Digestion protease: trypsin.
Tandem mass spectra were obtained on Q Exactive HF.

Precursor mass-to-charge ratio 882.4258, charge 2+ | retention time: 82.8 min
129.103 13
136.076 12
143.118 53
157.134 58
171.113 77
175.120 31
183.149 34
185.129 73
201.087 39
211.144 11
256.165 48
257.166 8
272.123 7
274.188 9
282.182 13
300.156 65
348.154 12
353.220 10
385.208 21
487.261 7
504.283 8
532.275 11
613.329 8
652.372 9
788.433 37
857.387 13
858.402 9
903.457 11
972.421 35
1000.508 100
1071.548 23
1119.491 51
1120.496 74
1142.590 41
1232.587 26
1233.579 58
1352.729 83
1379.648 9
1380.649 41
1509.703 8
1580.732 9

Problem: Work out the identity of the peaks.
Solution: 175.120 y1 +R, 274.188 y2 +V, 613.329 y5 +HAM, 857.387 y7 +DE, 972.421 y8 +D, 1119.491 y9 +F, 1232.587 y10 +L, 1379.648 y11 +F, 185.129 b2 +AL, 256.165 b3 +A, 385.208 b4 +E, 532.275 b5 +F, 257.166 y2-NH3, 157.134 a2, 504.283 a5, 348.154 int(AEF)

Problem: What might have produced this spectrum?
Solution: ALAEFLFDDEHAMVR
Confidence: confident, 99%

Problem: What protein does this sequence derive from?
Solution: AAA domain-containing protein (F6W70_00990, A0AAD3ZYJ2, Microbacterium maritypicum), residues 476 to 490; number of other genes with the same peptide: 1.

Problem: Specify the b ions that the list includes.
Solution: b2, b3, b4 and b5.

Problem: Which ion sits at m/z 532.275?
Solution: Peak at m/z 532.275, assigned b5: the first 5 residues (ALAEF), charge 1+.